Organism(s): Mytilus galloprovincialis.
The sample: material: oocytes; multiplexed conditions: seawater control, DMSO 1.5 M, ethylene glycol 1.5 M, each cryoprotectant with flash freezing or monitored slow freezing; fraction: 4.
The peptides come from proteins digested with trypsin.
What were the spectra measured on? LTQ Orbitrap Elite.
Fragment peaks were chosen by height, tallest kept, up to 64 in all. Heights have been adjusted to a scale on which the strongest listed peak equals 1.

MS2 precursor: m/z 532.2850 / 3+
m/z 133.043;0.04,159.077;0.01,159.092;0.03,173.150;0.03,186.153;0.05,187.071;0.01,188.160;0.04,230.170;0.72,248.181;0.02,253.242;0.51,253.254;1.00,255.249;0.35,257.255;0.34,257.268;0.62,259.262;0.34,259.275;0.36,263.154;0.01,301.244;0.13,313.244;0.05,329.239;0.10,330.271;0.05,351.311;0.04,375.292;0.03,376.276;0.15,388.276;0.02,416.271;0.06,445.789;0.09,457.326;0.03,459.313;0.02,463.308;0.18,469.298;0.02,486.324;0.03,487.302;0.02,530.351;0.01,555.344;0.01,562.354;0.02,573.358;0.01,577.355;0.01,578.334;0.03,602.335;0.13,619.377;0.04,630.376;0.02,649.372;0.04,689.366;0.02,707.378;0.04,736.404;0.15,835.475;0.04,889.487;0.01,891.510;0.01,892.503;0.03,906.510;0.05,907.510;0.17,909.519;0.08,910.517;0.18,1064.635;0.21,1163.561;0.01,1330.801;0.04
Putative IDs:
1. K[TMT6plex]QSGC[Carbamidomethyl]GEGWK[TMT6plex], more likely than not
2. [TMT6plex]-KQSGC[Carbamidomethyl]GEGWK[TMT6plex], less likely
Same sequence; the site is what is uncertain.
Species: Mytilus galloprovincialis; Measured neutral mass: 1593.833 Da
Explained peaks (first sequence): 230.170 = cleaved tag | 376.276 = y1 | 330.271 = a1 | 619.377 = y3 | 133.043 = C(cam) immonium | 159.092 = W immonium | 486.324 = b2 | 469.298 = b2-NH3 | 562.354 = y2 | 630.376 = b4 | 573.358 = b3 | 555.344 = b3-H2O